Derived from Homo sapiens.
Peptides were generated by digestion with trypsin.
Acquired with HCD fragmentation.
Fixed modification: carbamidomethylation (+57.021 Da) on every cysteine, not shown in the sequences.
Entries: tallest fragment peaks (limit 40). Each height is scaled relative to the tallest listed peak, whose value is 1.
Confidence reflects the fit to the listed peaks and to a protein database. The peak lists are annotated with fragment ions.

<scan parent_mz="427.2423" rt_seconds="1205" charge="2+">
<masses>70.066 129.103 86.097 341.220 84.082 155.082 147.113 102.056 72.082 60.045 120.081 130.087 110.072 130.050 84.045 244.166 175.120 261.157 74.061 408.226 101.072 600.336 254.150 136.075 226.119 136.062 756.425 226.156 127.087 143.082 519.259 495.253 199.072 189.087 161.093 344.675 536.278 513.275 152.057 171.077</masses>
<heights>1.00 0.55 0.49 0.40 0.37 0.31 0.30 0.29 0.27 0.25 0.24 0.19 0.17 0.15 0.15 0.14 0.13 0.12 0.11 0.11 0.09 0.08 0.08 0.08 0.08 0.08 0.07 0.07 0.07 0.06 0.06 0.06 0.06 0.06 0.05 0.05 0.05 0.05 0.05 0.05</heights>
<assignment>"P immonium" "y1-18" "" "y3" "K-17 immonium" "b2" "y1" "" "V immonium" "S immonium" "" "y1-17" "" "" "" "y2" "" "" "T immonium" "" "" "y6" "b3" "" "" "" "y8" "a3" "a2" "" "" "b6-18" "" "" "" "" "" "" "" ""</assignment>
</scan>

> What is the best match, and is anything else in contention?
1. PGVSATPPK (confidence 0.99)

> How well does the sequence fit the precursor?
The calculated value is m/z 427.2425, and the resulting error is -0.6 ppm.

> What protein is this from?
Microtubule-associated protein 1S (MAP1S, Q66K74), residues 936 to 944.

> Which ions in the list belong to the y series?
y1, y2, y3, y6 and y8.